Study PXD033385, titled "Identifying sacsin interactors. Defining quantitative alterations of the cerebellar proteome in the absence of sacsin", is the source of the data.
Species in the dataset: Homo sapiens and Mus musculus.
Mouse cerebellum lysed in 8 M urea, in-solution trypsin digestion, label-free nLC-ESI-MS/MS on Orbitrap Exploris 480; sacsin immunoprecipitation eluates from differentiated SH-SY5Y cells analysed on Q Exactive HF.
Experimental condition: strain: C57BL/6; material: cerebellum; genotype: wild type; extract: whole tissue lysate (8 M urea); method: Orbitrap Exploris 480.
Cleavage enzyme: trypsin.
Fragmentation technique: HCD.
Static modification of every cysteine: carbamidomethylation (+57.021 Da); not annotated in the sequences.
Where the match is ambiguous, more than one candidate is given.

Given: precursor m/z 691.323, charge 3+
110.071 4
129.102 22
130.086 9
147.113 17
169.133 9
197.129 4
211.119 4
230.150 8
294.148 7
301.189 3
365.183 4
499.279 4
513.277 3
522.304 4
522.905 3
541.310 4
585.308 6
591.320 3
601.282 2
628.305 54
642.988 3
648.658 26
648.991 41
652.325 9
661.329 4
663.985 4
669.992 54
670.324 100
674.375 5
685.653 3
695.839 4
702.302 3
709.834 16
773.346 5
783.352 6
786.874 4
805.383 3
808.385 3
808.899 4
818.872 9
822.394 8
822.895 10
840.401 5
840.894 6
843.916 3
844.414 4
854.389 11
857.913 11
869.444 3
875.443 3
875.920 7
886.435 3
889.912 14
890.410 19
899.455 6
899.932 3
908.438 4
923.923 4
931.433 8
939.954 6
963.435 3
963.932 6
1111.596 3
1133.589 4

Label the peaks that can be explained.
147.113  y1 +K
294.148  y2 +M[+15.9949]
365.183  y3 +A
702.302  y12^2
541.310  b5
869.444  b8 +QAE
513.277  b9^2 +R
652.325  b11^2 +YD
709.834  b12^2 +D
783.352  b13^2 +M[+15.9949]
818.872  b14^2 +A
854.389  b15^2 +A
889.912  b16^2 +A
963.435  b17^2 +M[+15.9949]
129.102  y1-18
130.086  y1-17
230.150  y2-64
301.189  y3-64
211.119  b2-17
669.992  prec-64^3
685.653  prec-17^3
670.324  prec-64^3 M+1
890.410  b16^2 M+1
963.932  b17^2 M+1

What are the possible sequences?
ARLAEQAERYDDM[+15.9949]AAAM[+15.9949]K (prob. 99%)

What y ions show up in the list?
y1, y2, y3 and y12.

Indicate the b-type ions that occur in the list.
b5, b8, b9, b11, b12, b13, b14, b15, b16 and b17.